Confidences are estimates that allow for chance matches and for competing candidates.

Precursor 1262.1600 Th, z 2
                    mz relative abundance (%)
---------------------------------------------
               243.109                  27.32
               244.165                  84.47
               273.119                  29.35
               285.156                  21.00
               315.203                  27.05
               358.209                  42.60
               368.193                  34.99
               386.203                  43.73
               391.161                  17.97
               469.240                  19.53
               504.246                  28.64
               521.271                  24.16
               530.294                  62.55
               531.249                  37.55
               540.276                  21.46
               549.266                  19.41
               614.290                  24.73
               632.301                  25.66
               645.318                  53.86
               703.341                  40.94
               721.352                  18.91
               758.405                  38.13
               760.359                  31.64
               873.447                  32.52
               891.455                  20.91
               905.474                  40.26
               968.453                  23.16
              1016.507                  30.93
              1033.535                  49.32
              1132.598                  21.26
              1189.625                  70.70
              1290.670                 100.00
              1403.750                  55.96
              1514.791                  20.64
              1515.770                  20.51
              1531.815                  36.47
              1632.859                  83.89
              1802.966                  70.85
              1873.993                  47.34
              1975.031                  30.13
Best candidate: TGGGLYTAGLTQLTGVQFLDNTAPK
Probability: 99%
Mods: none
Formula: C112H179N29O37
Mass error: +1.5 ppm
Bond coverage: 18 of 24
From protein: Uncharacterized protein (PHATRDRAFT_45403, B7FXK5)
Residues: 253-277
Taxon: Phaeodactylum tricornutum
Observed mass: 2522.305 Da
Annotation: 244.165 (y2); 273.119 (b4); 285.156 (int GVQ); 315.203 (y3); 358.209 (a5); 368.193 (b5-H2O); 386.203 (b5); 504.246 (int QFLD); 521.271 (a6); 530.294 (y5); 549.266 (b6); 632.301 (b7-H2O); 645.318 (y6); 703.341 (b8-H2O); 721.352 (b8); 758.405 (y7); 760.359 (b9-H2O); 873.447 (b10-H2O); 891.455 (b10); 905.474 (y8); 1016.507 (y9-NH3); 1033.535 (y9); 1132.598 (y10); 1189.625 (y11); 1290.670 (y12); 1403.750 (y13); 1514.791 (y14-NH3); 1531.815 (y14); 1632.859 (y15); 1802.966 (y17); 1873.993 (y18); 1975.031 (y19)

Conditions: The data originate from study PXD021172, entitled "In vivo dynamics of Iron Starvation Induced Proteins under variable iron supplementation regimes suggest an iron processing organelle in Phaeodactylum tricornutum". The sample is from Phaeodactylum tricornutum. Peptides were generated by digestion with trypsin. Mass spectrometer used: Q Exactive Plus.